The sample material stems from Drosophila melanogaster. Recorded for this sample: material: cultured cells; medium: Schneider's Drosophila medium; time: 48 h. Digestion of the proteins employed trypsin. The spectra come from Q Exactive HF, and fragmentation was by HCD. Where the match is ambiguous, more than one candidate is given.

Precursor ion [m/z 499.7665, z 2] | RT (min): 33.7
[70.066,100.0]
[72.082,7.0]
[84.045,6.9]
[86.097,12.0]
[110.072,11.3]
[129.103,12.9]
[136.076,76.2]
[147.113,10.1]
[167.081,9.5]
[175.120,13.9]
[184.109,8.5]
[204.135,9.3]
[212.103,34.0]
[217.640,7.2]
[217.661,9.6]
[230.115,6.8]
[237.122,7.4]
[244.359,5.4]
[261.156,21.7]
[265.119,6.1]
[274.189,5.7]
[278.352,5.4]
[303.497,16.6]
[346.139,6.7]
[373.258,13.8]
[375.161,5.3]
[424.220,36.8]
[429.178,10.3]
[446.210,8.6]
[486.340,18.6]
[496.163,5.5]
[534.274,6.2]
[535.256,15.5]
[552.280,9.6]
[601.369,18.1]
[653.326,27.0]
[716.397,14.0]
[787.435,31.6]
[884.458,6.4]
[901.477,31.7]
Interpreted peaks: 70.066 imm P, 72.082 imm V, 86.097 imm L/I, 175.120 y1, 184.109 a2, 212.103 b2, 274.189 y2, 373.258 y3, 486.340 y4, 601.369 y5, 716.397 y6, 787.435 y7, 884.458 y8-NH3, 901.477 y8
Sequence: PNADDIVVR (near certain)
PTMs: none
Explained intensity: 47%
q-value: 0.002
Source protein: aralkylamine N-acetyltransferase (CG15766, Q4V6K3)
Residues the ladder does not order: none